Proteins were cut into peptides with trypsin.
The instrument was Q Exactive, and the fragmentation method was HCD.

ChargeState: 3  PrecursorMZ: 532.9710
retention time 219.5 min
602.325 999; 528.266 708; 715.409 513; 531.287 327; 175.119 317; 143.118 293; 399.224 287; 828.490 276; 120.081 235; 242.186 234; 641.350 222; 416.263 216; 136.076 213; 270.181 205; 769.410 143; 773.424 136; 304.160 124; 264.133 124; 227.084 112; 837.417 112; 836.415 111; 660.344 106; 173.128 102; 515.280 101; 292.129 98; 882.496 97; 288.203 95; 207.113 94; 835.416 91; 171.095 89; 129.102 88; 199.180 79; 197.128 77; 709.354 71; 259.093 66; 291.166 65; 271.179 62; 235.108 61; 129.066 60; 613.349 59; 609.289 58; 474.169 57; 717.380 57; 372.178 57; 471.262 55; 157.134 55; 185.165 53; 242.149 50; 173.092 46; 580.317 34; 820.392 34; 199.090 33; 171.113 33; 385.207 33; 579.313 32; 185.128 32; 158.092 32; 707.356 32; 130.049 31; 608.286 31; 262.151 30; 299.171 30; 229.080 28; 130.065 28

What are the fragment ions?
175.119 → y1 +R
288.203 → y2 +L
416.263 → y3 +Q
531.287 → y4 +D
602.325 → y5 +A
715.409 → y6 +L
828.490 → y7 +L
171.113 → b1 +(+57.02)-I
270.181 → b2 +V
399.224 → b3 +E
528.266 → b4 +E
641.350 → b5 +I
769.410 → b6 +Q
882.496 → b7 +L
158.092 → y1-NH3
271.179 → y2-NH3
143.118 → a1
242.186 → a2
157.134 → internal LA-CO
185.128 → internal LA
242.149 → internal IQ
259.093 → internal EE
372.178 → internal EEI

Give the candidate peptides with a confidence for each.
- (+57.02)-IVEEIQLLADQLR, probability 90%